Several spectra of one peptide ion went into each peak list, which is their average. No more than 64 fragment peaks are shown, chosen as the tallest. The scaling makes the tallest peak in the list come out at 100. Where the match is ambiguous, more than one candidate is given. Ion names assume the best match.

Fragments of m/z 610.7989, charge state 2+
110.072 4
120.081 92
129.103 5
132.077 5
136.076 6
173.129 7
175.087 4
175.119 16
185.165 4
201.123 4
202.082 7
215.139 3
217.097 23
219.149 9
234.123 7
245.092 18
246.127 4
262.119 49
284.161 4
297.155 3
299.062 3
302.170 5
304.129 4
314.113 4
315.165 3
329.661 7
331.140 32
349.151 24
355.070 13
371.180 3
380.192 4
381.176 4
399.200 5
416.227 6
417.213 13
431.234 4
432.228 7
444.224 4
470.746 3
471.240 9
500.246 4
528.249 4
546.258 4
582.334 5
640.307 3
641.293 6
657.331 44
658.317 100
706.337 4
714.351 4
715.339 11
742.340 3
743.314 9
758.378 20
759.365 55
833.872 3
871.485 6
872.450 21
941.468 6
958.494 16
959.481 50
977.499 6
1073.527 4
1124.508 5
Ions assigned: 658.317 y5, 120.081 imm. F, 759.365 y6, 959.481 y8, 262.119 b2, 331.140 b3-H2O, 349.151 b3, 872.450 y7, 245.092 b2-NH3, 175.119 y1, 471.240 y8-H2O++, 234.123 a2, 329.661 y5++, 173.129 int SL-CO, 202.082 int NS, 641.293 y5-NH3, 941.468 y8-H2O, 302.170 int SLT, 284.161 int SLT-H2O, 201.123 int SL, 546.258 b5-NH3, 1073.527 y9, 444.224 b4-H2O, 315.165 int NSL, 297.155 int NSL-H2O, 742.340 y6-NH3, 371.180 y6-H2O++, 215.139 int LT, 640.307 y5-H2O
Possible peptides:
1. FNSLTPEQQ(deam)R (confidence 0.65)
2. FNSLTPEQ(deam)QR (confidence 0.35)

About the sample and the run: Taxonomy: Escherichia coli. Fragmentation mode: HCD.